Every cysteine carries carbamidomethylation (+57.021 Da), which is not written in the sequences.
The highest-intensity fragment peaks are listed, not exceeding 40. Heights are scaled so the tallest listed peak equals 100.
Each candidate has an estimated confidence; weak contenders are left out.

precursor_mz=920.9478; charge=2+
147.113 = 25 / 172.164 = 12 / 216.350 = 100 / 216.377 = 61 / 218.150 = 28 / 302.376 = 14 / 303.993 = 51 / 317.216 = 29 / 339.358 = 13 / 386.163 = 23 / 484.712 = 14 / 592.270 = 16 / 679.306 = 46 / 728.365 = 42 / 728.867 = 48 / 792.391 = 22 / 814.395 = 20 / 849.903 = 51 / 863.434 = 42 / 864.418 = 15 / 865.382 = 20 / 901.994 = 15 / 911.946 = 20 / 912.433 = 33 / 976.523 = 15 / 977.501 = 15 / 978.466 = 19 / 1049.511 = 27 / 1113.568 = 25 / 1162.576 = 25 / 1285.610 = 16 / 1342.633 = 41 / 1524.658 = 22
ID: AAAGDLGGDHLALSCDVAK, probability 99%
Modifications: only the fixed ones | Precursor mass error: +1.4 ppm | Bonds covered: 14 of 18 | Source protein: 3-oxoacyl-[acyl-carrier-protein] reductase (CBR4, A4IFA7) | Position in protein: 41-59 | Neutral mass: 1839.881 Da | Stretches of unproven order: G4-D5, G8-D9, C15-D16
Assigned peaks: 147.113 (y1), 218.150 (y2), 317.216 (y3), 592.270 (y5), 679.306 (y6), 792.391 (y7), 863.434 (y8), 976.523 (y9), 1113.568 (y10), 1285.610 (y12), 1342.633 (y13), 728.365 (y14^2+), 814.395 (y16^2+), 849.903 (y17^2+), 386.163 (b5), 865.382 (b10), 978.466 (b11), 1049.511 (b12), 1162.576 (b13), 1524.658 (b16), 911.946 (p-H2O^2+), 912.433 (p-NH3^2+), 728.867 (y14^2+ isotope)

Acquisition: Origin (species): Bos taurus. Sample conditions: material: hypothalamic arcuate nucleus. The peptides come from proteins digested with trypsin. Recorded with HCD fragmentation (instrument: Q Exactive HF).